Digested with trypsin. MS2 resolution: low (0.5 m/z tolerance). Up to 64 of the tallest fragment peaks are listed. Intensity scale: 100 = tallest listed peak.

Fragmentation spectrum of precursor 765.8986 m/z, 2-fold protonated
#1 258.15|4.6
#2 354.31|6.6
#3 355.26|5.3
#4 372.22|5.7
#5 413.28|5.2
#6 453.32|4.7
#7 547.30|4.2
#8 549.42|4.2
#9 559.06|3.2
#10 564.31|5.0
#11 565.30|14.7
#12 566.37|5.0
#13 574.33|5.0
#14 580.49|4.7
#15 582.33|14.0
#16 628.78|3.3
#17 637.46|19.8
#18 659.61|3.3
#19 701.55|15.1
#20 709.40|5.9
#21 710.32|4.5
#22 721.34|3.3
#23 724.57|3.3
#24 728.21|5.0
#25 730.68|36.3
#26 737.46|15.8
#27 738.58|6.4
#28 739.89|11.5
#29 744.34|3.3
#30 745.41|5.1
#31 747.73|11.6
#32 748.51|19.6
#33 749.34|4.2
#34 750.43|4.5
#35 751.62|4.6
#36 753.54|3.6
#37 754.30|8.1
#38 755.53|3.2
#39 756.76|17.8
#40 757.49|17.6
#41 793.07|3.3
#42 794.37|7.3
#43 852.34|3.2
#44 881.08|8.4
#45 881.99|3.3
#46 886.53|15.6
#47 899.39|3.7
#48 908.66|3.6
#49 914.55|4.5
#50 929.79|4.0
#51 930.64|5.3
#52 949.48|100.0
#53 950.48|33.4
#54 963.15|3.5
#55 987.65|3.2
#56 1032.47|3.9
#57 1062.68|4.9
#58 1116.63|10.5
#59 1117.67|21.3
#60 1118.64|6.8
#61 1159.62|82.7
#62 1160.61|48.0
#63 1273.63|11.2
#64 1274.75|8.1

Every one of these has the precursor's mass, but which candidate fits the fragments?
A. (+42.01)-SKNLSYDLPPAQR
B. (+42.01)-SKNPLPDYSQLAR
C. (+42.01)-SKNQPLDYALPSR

Answer: B

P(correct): 99%
Assigned peaks:
949.48 → y8
1159.62 → y10
1160.61 → y10 13C
950.48 → y8 13C
637.46 → y11(2+)
756.76 → p-H2O(2+)
737.46 → y6
701.55 → y12(2+)
565.30 → b5-NH3
582.33 → b5
1273.63 → y11
1274.75 → y11 13C
794.37 → b7
354.31 → b3-H2O
738.58 → y6 13C
372.22 → b3
574.33 → y5
564.31 → b5-H2O
566.37 → b5-NH3 13C
1062.68 → y9
580.49 → y10(2+)
258.15 → b2
852.34 → y7